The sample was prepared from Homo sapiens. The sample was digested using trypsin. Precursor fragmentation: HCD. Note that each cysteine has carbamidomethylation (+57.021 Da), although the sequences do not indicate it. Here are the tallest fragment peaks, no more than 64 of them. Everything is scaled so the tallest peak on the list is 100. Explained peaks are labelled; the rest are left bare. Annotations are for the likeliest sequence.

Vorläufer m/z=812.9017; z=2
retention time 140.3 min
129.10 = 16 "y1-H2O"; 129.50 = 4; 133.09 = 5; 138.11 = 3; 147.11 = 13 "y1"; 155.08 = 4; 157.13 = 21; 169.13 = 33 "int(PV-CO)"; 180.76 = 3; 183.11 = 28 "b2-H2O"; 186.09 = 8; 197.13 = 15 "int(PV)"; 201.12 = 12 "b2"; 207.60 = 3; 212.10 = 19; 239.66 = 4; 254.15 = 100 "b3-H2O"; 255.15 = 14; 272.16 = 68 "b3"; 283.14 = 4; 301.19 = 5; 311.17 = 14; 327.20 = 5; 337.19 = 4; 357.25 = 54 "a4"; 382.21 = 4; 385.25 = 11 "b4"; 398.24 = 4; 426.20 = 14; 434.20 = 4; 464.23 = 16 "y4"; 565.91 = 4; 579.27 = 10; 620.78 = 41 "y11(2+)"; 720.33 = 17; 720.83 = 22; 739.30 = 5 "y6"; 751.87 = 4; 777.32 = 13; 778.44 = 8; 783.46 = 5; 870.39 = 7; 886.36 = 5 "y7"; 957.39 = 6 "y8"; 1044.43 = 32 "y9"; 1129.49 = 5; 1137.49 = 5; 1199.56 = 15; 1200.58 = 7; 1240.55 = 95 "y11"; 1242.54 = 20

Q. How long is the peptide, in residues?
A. The peptide has 15 residues.

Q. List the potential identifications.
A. LSAIPVSAFCN[Deamidated]SETK, probability 99%

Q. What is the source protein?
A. Kynurenine--oxoglutarate transaminase 3 (KYAT3, Q6YP21), residues 407 to 421.

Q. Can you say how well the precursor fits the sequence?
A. Theoretical m/z 812.8980; mass error +4.6 ppm.

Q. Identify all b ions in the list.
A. b2, b3 and b4.